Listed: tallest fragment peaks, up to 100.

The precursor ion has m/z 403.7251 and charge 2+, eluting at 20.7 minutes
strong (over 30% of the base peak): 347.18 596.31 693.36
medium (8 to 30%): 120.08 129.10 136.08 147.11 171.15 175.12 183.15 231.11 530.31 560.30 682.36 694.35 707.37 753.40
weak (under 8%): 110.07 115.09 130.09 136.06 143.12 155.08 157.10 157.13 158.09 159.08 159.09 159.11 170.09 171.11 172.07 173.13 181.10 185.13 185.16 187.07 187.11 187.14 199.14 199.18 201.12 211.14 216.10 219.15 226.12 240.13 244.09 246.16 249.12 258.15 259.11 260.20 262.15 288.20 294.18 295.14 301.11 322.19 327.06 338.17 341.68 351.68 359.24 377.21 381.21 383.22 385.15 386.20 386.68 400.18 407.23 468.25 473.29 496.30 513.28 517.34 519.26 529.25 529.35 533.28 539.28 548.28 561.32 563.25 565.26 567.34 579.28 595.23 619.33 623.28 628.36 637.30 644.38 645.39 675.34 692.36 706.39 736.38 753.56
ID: IPGASSFK
Confidence: 99%
Calculated mass: 805.4334 Da | Precursor mass error: +2.8 ppm | Explained intensity: 47% | Cleavages seen: 7 of 7 | Protein match: Protein PML (Pml, Q60953) | Organism: Mus musculus | Observed mass: 805.436 Da | Order not fixed by the main ion series: none
Labelled peaks:
- y7^2, 347.18
- y7, 693.36
- y6, 596.31
- F immonium, 120.08
- y1-H2O, 129.10
- y1, 147.11
- a2, 183.15
- y1-NH3, 130.09
- y5, 539.28
- b2, 211.14
- int AS, 159.08
- y6-NH3, 579.28
- y4, 468.25
- int PG, 155.08
- y2, 294.18
- int PGASS, 400.18
- y7-H2O, 675.34
- int PGA, 226.12
- y3, 381.21
- y7-H2O^2, 338.17
- int GAS, 216.10

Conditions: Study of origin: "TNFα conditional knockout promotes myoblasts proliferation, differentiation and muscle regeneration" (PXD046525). Sample from Mus musculus. The sample: material: primary myoblasts; genotype: floxed control (Tnf flox); time: 2 days differentiation; extract: nuclear protein fraction. The sample was digested using trypsin. Tandem mass spectra were obtained on Orbitrap Exploris 480 by means of HCD fragmentation.